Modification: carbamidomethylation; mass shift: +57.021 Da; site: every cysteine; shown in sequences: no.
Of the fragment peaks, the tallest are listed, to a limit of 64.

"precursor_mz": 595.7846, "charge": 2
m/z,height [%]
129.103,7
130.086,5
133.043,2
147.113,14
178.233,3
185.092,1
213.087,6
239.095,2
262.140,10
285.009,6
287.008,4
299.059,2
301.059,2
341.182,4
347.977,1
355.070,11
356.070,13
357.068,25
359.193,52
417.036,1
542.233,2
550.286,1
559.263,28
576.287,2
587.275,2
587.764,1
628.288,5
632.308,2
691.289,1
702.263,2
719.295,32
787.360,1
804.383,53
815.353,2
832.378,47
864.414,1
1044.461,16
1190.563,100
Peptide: RTWDCIPDK
Chance of being right: 0.99
Chemical formula: C51H79N15O16S | Precursor mass error: -0.3 ppm | Matched intensity: 82% | Cleavages seen: 5 of 8 | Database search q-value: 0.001 | Residues whose order the peaks leave open: R1-D4
Fragment matches: y1-H2O (129.103) | y1-NH3 (130.086) | imm C(cam) (133.043) | y1 (147.113) | internal PD-CO (185.092) | internal PD (213.087) | y2 (262.140) | y3-H2O (341.182) | y3 (359.193) | b4-NH3 (542.233) | b4 (559.263) | p-NH3^2 (587.275) | y5 (632.308) | b5-NH3 (702.263) | b5 (719.295) | a6 (804.383) | b6-NH3 (815.353) | b6 (832.378) | b8 (1044.461) | p (1190.563)

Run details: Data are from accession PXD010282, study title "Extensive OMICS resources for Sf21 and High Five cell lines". Species listed for the study: Spodoptera frugiperda and Trichoplusia ni. Conditions of this sample: strain: High Five; material: cells; extract: tryptic peptides, high pH reversed-phase prefractionated; method: MaxQuant Andromeda peak list, HCD FTMS. Proteolysis was carried out with trypsin. These are deconvoluted peaks, so an ion of higher charge, the precursor included, can appear at its 1+ m/z.